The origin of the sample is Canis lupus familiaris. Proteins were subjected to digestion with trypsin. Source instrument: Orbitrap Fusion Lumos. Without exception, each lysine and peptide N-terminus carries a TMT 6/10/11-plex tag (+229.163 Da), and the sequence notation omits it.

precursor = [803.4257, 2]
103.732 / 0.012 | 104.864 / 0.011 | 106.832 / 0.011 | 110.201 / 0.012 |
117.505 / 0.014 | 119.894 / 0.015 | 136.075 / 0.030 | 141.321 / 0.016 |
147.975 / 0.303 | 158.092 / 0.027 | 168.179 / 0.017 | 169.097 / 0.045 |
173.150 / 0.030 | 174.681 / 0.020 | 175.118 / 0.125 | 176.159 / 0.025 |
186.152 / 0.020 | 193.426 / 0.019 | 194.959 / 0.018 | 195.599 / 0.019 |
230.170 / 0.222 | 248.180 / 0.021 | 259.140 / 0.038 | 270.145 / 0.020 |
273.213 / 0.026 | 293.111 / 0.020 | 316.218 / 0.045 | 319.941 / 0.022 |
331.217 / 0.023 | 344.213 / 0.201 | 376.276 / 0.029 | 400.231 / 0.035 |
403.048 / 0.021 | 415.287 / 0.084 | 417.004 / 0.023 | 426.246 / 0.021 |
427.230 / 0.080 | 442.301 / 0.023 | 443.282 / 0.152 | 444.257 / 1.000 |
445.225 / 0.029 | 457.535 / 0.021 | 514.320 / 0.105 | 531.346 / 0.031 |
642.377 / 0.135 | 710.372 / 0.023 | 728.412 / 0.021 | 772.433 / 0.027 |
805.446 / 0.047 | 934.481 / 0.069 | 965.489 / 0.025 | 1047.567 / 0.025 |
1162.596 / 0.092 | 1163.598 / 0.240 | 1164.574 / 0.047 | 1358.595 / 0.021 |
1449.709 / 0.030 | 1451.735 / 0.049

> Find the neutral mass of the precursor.
Using (m/z − 1.00728) × 2, the mass is 1604.837 Da.

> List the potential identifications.
NVAQYELDPATR
Conf.: 99%

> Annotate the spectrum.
{"Imm-Y": 136.075, "y1-17": 158.092, "PA internal": 169.097, "y1": 175.118, "intact tag": 230.170, "y2-17": 259.140, "PAT internal": 270.145, "YE internal": 293.111, "a1": 316.218, "b1": 344.213, "a2": 415.287, "y4-18": 426.246, "y4-17": 427.230, "b2": 443.282, "y4": 444.257, "b3": 514.320, "b4": 642.377, "b5": 805.446, "b6": 934.481, "b7": 1047.567, "b8": 1162.596}

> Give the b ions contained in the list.
b1, b2, b3, b4, b5, b6, b7 and b8.

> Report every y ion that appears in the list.
y1 and y4.